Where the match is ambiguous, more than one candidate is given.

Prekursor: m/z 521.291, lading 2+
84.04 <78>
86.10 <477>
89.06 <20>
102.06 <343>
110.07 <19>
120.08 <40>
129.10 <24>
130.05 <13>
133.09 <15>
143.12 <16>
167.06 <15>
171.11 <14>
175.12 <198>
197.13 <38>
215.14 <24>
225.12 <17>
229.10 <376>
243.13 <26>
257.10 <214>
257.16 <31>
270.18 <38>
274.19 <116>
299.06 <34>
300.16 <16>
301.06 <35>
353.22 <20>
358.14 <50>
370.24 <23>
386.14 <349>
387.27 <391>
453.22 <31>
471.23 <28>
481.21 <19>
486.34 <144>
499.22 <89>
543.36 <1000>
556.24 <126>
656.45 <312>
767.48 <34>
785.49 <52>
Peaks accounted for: 543.36 = y5; 86.10 = imm L/I; 387.27 = y3; 229.10 = a2; 386.14 = b3; 102.06 = imm E; 656.45 = y6; 257.10 = b2; 175.12 = y1; 486.34 = y4; 556.24 = b5; 274.19 = y2; 499.22 = b4; 84.04 = imm E-H2O; 785.49 = y7; 358.14 = a3; 270.18 = int(LGV); 767.48 = y7-H2O; 257.16 = y2-NH3; 471.23 = a4; 243.13 = int(LE); 215.14 = int(LE-CO); 370.24 = y3-NH3; 481.21 = b4-H2O; 225.12 = int(LE-H2O); 300.16 = int(ELG); 143.12 = int(LG-CO); 171.11 = int(LG)
Potential peptides:
1) C(pyrocam)LELGVLVR	likely, 75%

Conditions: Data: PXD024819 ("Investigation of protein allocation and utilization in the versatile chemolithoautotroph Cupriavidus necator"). The sample was sourced from Cupriavidus necator H16. Sample details: strain: H16 (DSM 428); genome: GCA_000009285.2; material: whole cells; setting: chemostat steady state; medium: minimal medium, ammonium limitation (fructose carbon source); dilution rate: 0.20 per hour. Digestion was done with trypsin. The fragmentation method was HCD, and the measurements were made on Q Exactive HF.